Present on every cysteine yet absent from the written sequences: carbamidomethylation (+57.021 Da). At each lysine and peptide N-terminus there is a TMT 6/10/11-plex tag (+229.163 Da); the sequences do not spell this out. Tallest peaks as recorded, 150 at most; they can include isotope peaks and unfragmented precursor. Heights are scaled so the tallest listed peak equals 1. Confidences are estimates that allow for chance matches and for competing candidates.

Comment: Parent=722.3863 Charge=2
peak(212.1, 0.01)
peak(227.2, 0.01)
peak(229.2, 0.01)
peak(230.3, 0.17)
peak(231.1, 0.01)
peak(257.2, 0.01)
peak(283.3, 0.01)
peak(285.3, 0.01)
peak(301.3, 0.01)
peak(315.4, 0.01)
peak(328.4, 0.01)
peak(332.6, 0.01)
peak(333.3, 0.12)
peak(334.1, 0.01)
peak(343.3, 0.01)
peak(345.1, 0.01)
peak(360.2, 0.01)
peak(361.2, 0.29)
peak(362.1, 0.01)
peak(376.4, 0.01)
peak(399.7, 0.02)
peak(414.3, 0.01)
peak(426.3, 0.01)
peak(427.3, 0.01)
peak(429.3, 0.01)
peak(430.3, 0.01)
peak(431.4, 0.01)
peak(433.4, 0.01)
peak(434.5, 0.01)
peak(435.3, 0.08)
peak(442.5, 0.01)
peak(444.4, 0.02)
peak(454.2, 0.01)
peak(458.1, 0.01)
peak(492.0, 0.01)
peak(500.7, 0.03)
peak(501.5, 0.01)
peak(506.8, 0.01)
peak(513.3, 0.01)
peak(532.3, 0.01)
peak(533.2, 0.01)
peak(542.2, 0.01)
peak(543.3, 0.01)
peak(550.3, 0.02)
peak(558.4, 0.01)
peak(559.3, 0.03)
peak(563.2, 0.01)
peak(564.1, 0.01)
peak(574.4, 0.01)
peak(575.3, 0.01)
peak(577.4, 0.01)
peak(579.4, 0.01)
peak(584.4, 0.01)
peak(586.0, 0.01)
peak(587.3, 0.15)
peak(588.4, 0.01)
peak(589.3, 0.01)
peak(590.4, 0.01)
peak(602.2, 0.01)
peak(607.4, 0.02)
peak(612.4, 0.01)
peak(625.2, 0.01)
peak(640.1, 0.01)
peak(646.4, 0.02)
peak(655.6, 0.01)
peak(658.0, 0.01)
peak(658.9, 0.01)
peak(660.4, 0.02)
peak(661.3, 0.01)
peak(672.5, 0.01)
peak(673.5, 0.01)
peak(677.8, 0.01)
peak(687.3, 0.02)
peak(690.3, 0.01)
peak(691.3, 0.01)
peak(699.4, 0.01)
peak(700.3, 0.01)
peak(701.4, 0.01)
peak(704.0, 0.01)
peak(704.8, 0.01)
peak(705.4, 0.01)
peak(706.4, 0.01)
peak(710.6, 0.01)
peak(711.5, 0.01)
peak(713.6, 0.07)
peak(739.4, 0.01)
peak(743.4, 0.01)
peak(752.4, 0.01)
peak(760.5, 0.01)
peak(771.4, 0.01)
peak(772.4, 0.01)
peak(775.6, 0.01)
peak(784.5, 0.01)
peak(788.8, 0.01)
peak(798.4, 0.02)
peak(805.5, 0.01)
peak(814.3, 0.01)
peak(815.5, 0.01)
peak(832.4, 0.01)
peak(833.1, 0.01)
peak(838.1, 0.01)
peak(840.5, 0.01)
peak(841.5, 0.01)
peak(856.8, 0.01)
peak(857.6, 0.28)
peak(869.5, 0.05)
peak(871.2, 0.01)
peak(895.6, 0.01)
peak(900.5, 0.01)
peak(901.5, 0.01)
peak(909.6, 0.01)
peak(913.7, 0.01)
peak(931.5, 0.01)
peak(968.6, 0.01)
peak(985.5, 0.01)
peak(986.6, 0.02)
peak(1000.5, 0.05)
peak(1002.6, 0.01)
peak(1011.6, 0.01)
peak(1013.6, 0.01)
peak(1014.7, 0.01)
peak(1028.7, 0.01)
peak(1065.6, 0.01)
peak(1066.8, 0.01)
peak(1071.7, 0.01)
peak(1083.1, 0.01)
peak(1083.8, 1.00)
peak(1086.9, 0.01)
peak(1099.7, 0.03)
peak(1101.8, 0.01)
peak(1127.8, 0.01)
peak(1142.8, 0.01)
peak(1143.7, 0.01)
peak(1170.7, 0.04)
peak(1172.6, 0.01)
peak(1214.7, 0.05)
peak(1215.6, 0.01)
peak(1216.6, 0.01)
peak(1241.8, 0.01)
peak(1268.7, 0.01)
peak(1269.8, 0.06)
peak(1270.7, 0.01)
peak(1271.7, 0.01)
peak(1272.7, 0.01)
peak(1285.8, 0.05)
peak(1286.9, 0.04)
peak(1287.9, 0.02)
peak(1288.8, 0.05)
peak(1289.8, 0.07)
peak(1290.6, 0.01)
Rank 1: MPEPNAMVAVR
Match probability: 0.99
Mods: only the fixed ones
Calculated mass: 1442.7577 Da
Precursor mass error: +0.3 ppm
Intensity explained: 62%
Cleavages seen: 7 of 10
Protein's organism: Paratrimastix pyriformis
Precursor neutral mass: 1442.758 Da
Matched peaks: y4 444.4, y8 857.6, y10 1083.8, b1 361.2, b3 587.3, b6 869.5, b7 1000.5, b8 1099.7, b9 1170.7, b10 1269.8, a1 333.3, a3 559.3, p-H2O^2 713.6, b1 M+1 362.1, b3 M+1 588.4, b10 M+1 1270.7

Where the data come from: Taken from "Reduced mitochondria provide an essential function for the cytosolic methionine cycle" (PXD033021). The origin of the sample is Paratrimastix pyriformis. Enzymatic digestion was performed using trypsin. These are CID spectra acquired on Orbitrap Fusion. Fragment tolerance: 0.5 m/z.